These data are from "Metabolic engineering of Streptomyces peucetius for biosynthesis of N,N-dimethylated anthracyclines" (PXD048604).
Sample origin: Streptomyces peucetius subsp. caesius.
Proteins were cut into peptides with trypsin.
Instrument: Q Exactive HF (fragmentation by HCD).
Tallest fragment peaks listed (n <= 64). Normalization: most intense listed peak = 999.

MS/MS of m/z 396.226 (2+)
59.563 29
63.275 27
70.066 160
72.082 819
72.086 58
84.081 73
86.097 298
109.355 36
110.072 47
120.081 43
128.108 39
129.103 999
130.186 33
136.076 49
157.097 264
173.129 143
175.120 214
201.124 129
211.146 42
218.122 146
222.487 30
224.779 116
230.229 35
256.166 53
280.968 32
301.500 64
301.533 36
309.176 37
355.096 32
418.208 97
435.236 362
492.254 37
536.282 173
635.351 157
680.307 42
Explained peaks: 175.120 y1; 435.236 y3; 536.282 y4; 635.351 y5; 157.097 b2; 256.166 b3; 418.208 y3-NH3; 309.176 y5-H2O++; 129.103 a2; 173.129 internal VT-CO; 201.124 internal VT; 70.066 P immonium; 72.082 V immonium; 136.076 Y immonium
Likeliest peptide: GVVTPYR (0.98)
Molecular formula: C36H58N10O10
Monoisotopic mass: 790.4337 Da
Intensity explained: 74%
Measured neutral mass: 790.437 Da
Order not fixed by the main ion series: G1-V2, P5-Y6